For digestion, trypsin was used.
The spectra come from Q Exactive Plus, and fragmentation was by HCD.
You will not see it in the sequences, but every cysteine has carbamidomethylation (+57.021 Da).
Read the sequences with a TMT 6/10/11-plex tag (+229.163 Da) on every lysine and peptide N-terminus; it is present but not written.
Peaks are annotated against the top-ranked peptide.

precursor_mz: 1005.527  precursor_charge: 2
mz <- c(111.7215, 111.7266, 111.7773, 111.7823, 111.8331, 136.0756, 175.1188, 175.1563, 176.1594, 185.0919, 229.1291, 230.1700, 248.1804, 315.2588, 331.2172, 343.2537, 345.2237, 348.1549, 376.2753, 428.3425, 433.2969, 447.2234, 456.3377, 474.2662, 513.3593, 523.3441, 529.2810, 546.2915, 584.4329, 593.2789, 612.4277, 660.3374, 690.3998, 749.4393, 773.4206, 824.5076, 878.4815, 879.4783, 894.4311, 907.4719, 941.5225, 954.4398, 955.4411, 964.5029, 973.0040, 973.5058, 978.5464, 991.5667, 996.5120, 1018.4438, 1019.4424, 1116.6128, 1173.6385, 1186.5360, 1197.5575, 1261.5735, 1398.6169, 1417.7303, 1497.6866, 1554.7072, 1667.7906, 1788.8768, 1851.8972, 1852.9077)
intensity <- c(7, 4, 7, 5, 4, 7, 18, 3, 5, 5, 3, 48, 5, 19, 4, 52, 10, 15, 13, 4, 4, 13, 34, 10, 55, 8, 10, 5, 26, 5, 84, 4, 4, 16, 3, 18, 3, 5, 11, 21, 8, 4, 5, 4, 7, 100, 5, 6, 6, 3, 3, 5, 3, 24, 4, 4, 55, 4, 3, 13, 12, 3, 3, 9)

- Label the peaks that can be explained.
  175.1188 → y1
345.2237 → y3
474.2662 → y4
894.4311 → y8
1186.5360 → y10
1398.6169 → y12
1497.6866 → y13
1554.7072 → y14
1667.7906 → y15
343.2537 → b1
456.3377 → b2
513.3593 → b3
612.4277 → b4
824.5076 → b6
1116.6128 → b8
1173.6385 → b9
229.1291 → y2-NH3
315.2588 → a1
428.3425 → a2
584.4329 → a4
996.5120 → precursor-H2O++
136.0756 → immonium Y
230.1700 → whole tag

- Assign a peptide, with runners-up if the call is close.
  LLGVPDYEGYAEEVAR
Reliability: high, 99%

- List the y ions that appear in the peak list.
  y1, y3, y4, y8, y10, y12, y13, y14 and y15.

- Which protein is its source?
  Thioredoxin domain-containing protein (E8L03_17265, A0ABX6NIV0), residues 570 to 585 (not unique: other genes encoding it, 1).

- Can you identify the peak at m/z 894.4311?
  The peak at m/z 894.4311 is assigned to y8, which represents the last 8 residues (GYAEEVAR), charge 1+.